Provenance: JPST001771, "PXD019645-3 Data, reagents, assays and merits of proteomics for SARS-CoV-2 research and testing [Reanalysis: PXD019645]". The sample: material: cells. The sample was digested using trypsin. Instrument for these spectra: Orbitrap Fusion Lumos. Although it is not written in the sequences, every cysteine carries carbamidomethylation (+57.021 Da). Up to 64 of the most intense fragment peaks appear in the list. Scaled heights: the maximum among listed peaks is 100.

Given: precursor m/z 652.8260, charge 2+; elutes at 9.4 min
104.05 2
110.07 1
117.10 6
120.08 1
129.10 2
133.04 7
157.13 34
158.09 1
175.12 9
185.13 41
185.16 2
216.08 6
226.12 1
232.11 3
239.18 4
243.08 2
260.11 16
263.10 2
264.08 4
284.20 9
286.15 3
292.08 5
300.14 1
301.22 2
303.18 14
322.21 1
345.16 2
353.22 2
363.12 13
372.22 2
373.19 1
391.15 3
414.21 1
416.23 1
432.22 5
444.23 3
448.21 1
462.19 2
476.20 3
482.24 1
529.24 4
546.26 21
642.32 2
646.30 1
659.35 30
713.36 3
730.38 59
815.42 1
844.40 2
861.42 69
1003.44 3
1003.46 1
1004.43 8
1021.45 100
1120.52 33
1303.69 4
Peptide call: ALVCMALNEQR
Match confidence: secure
Lower-ranked matches: none
Modifications: only the fixed ones; Monoisotopic mass: 1303.6377 Da; Error: -0.2 ppm; Cleavages seen: 9 of 10; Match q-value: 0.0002; Precursor neutral mass: 1303.637 Da; Order not shown by the fragments: A1-L2
Peak identities:
104.05 2 imm. M
110.07 1 unknown
117.10 6 unknown
120.08 1 unknown
129.10 2 unknown
133.04 7 imm. C(cam)
157.13 34 a2
158.09 1 y1-NH3
175.12 9 y1
185.13 41 b2
185.16 2 unknown
216.08 6 unknown
226.12 1 unknown
232.11 3 VC-CO internal
239.18 4 unknown
243.08 2 unknown
260.11 16 VC internal
263.10 2 unknown
264.08 4 CM-CO internal
284.20 9 b3
286.15 3 y2-NH3
292.08 5 CM internal
300.14 1 unknown
301.22 2 unknown
303.18 14 y2
322.21 1 unknown
345.16 2 unknown
353.22 2 unknown
363.12 13 CMA internal
372.22 2 unknown
373.19 1 LVC internal
391.15 3 VCM internal
414.21 1 y3-H2O
416.23 1 a4
432.22 5 y3
444.23 3 b4
448.21 1 unknown
462.19 2 VCMA internal
476.20 3 CMAL internal
482.24 1 unknown
529.24 4 y4-NH3
546.26 21 y4
642.32 2 y5-NH3
646.30 1 b6
659.35 30 y5
713.36 3 y6-NH3
730.38 59 y6
815.42 1 unknown
844.40 2 y7-NH3
861.42 69 y7
1003.44 3 y8-H2O
1003.46 1 unknown
1004.43 8 y8-NH3
1021.45 100 y8
1120.52 33 y9
1303.69 4 unknown